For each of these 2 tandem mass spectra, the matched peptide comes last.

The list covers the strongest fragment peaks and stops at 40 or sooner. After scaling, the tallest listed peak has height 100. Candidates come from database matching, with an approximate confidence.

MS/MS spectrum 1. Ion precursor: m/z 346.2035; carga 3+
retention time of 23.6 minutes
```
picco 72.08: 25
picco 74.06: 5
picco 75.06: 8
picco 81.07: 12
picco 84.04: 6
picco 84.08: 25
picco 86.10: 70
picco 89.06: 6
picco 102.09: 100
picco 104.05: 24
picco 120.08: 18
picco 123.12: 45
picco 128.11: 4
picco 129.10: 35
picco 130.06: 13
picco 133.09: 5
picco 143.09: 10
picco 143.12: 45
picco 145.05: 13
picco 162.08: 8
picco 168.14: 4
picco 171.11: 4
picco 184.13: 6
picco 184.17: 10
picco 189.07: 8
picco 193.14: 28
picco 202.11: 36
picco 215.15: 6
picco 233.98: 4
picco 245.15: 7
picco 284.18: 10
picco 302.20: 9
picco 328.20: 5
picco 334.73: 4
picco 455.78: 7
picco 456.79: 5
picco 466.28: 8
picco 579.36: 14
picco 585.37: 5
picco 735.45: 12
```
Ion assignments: y1++ +K = 74.06, y3 +YR = 466.28, y4 +I = 579.36, y6 +GV = 735.45, b2 +GI = 171.11, y1-H2O = 129.10, a2 = 143.12, imm(V) = 72.08, imm(K-NH3) = 84.08, imm(L/I) = 86.10, imm(M) = 104.05
Rank 1: GIMGVIYRK
Estimated confidence: 0.99
Mass error: -1.2 ppm; Explained intensity: 40%

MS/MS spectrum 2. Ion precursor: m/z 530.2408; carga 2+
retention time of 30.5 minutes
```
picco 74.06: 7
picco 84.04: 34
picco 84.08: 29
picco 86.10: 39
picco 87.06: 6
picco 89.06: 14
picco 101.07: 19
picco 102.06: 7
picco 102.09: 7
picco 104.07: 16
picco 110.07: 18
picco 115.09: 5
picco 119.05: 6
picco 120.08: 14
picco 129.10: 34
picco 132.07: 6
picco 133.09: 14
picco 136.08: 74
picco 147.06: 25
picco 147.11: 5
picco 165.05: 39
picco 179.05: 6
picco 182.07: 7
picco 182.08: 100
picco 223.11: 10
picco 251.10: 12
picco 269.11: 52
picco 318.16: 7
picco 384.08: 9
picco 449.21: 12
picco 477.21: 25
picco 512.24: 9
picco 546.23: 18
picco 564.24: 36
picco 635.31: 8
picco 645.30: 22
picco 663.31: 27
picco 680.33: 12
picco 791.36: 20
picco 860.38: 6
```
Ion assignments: y1 +Y = 182.08, y2 +S = 269.11, b4 = 477.21, b5 +S = 564.24, b6 +V = 663.31, b7 +Q = 791.36, y2-H2O = 251.10, b5-H2O = 546.23, b6-H2O = 645.30, b8-H2O = 860.38, a1 = 84.04, a4 = 449.21, a6 = 635.31, imm(L/I) = 86.10, imm(Q) = 101.07, imm(H) = 110.07, imm(Y) = 136.08
Rank 1: [Gln->pyro-Glu]-QLDHSVQSY
Estimated confidence: 0.99
Mass error: +0.1 ppm; Explained intensity: 64%

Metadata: This sample is of Homo sapiens origin. Tissue pulverised and lysed; HLA class I complexes immunopurified with W6/32 antibody on Protein G; peptides eluted in 10% acetic acid; offline RP-HPLC into 11 pooled fractions; nano LC-MS/MS on Q Exactive, label-free. Enzyme: none (no digestion step). Data acquired on Q Exactive HF.